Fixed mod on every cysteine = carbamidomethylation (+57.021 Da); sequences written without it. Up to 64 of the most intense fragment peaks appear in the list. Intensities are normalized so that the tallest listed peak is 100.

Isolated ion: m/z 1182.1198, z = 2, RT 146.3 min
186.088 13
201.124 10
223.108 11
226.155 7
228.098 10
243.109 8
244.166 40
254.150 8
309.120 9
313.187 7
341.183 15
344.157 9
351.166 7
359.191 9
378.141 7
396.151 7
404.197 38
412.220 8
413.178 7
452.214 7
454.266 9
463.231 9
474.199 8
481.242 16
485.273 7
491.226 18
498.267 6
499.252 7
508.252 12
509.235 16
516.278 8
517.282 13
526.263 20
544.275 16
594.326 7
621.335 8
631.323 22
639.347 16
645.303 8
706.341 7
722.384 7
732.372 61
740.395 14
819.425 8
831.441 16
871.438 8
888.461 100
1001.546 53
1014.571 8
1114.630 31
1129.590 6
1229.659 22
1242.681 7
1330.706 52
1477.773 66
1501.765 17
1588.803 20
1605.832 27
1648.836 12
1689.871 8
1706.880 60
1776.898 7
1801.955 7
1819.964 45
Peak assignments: 244.166 (y2 +PK); 404.197 (y3 +C); 517.282 (y4 +L); 631.323 (y5 +N); 732.372 (y6 +T); 831.441 (y7 +V); 888.461 (y8 +G); 1001.546 (y9 +I); 1114.630 (y10 +I); 1229.659 (y11 +D); 1330.706 (y12 +T); 1477.773 (y13 +F); 1605.832 (y14 +Q); 1706.880 (y15 +T); 1819.964 (y16 +L); 186.088 (b2 +GQ); 243.109 (b3 +G); 344.157 (b4 +T); 544.275 (b6 +SI); 226.155 (y2-H2O); 871.438 (y8-NH3); 1588.803 (y14-NH3); 1801.955 (y16-H2O); 413.178 (b5-H2O); 526.263 (b6-H2O); 639.347 (b7-H2O); 740.395 (b8-H2O); 516.278 (a6); 201.124 (internal-SI); 359.191 (internal-GTSI)
Putative peptide: GQGTSILTQFTDIIGVTNLCPK
Chance of being right: 99%
Not ruled out: -
Monoisotopic mass: 2362.2202 Da
Error: +2.0 ppm
Explained intensity: 72%
Cleavages seen: 18 of 21
From protein: Tetraspanin (LOC127351907, A0A8P4KKJ0)
Organism: Dicentrarchus labrax
Residues whose order the peaks leave open: G1-Q2, S5-I6, P21-K22
Further peaks fit a co-eluting peptide: EVAAFAQFGSDLDAATQQLLNR, charge 2, m/z 1183.09; its peaks: 1014.571 (y9); 1129.590 (y10); 1242.681 (y11); 1501.765 (y14); 1648.836 (y15); 1776.898 (y16)

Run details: The sample is from Dicentrarchus labrax. Recorded for this sample: material: liver; time: 85 days of feeding. Cleavage enzyme: trypsin. What were the spectra measured on? Q Exactive.